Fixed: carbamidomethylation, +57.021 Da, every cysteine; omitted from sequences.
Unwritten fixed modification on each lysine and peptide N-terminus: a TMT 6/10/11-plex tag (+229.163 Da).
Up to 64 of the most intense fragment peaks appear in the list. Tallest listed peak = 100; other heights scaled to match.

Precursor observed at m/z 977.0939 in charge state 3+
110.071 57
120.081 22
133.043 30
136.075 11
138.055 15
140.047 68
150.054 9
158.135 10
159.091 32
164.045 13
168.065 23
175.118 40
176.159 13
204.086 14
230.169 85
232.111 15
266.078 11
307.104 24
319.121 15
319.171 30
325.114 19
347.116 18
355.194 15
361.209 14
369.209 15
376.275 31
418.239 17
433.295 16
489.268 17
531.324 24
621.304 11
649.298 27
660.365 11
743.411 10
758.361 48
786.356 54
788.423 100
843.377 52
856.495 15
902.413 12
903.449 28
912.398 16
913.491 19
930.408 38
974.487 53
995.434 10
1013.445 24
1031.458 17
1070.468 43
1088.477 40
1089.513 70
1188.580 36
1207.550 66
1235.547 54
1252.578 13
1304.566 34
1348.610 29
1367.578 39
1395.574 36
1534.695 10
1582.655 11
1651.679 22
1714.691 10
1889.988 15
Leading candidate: MQCHGSTGFCWCVDADGAELVGSR (near certain, 99%)
Mods: only the fixed ones | Elemental formula: C118[13C]4H186N35[15N]O40S4 | Calculated monoisotopic mass: 2928.2614 Da | Mass error: -0.5 ppm | Bond coverage: 21 of 23 | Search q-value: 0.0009 | Source protein: Thyroglobulin type-1 domain-containing protein (NEMVEDRAFT_v1g113598, A7SCV6) | Protein's organism: Nematostella vectensis | Stretches of unproven order: G17-A18, G22-S23
Interpreted peaks:
110.071  imm. H
120.081  imm. F
133.043  imm. C(cam)
159.091  imm. W
175.118  y1
230.169  tag ion
319.121  int. CW-CO
319.171  y3
347.116  int. CW
361.209  b1
418.239  y4
489.268  b2
531.324  y5
621.304  a3
649.298  b3
660.365  y6
758.361  a4
786.356  b4
788.423  y8
843.377  b5
902.413  a6
903.449  y9
912.398  b6-H2O
930.408  b6
974.487  y10
1013.445  b7-H2O
1031.458  b7
1070.468  b8-H2O
1088.477  b8
1089.513  y11
1188.580  y12
1207.550  a9
1235.547  b9
1348.610  y13
1367.578  a10
1395.574  b10
1534.695  y14

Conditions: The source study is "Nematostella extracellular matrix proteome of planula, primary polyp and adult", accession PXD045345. The sample comes from Nematostella vectensis. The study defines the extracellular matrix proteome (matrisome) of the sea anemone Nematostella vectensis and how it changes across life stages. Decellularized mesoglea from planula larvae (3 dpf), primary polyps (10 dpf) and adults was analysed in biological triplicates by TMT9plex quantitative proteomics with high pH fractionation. Sample details: material: decellularized mesoglea (extracellular matrix). Digestion enzyme: trypsin. The measurements were made on Q Exactive.